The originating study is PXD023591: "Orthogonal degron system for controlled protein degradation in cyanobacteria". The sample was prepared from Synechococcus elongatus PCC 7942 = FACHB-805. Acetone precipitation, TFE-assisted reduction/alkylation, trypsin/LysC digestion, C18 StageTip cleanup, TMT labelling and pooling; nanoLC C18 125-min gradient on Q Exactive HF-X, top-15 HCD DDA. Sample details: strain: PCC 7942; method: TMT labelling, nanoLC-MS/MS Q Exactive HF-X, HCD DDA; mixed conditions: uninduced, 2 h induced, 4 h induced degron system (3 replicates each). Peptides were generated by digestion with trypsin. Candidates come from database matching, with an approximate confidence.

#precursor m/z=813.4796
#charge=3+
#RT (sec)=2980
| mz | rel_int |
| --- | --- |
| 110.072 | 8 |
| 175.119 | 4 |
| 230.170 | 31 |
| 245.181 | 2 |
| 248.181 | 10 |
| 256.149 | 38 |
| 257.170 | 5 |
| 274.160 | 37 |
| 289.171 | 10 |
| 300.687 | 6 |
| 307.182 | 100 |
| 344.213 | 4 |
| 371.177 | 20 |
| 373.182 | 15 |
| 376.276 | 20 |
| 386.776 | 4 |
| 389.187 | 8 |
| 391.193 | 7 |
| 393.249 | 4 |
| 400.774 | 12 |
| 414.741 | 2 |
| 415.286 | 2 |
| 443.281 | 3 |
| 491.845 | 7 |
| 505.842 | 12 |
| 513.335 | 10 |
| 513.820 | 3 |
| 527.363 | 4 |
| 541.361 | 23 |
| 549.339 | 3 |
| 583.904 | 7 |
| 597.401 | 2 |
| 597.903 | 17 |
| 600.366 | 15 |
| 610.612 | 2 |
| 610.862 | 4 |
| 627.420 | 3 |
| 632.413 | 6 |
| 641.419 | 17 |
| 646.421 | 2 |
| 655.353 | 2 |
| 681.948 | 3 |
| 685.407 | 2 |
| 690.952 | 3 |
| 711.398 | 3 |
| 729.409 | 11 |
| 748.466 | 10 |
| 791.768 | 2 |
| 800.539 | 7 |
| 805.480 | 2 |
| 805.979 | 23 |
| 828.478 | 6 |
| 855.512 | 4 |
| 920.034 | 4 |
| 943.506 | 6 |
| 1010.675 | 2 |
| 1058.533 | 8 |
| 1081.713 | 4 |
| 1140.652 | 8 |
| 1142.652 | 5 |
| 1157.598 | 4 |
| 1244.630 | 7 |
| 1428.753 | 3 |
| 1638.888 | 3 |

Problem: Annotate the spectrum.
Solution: 110.072 (H immonium) | 230.170 (tag ion) | 257.170 (y2²⁺) | 300.687 (y3²⁺) | 344.213 (b1) | 376.276 (y1) | 400.774 (b3²⁺) | 414.741 (y5²⁺) | 415.286 (a2) | 443.281 (b2) | 505.842 (b5²⁺) | 513.335 (y2) | 541.361 (b6²⁺) | 597.903 (b7²⁺) | 600.366 (y3) | 632.413 (b8-H2O²⁺) | 641.419 (b8²⁺) | 681.948 (b9-H2O²⁺) | 690.952 (b9²⁺) | 711.398 (y4-H2O) | 729.409 (y4) | 748.466 (b10²⁺) | 800.539 (b3) | 805.979 (b11²⁺) | 828.478 (y5) | 855.512 (b12²⁺) | 920.034 (b13²⁺) | 943.506 (y6) | 1010.675 (b5) | 1058.533 (y7) | 1081.713 (b6) | 1157.598 (y8) | 1244.630 (y9) | 1428.753 (y11) | 1638.888 (y13)

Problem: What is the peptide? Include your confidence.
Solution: {"(tmt)-NVK(tmt)PIALSVDDVESHK(tmt)": "very strong"}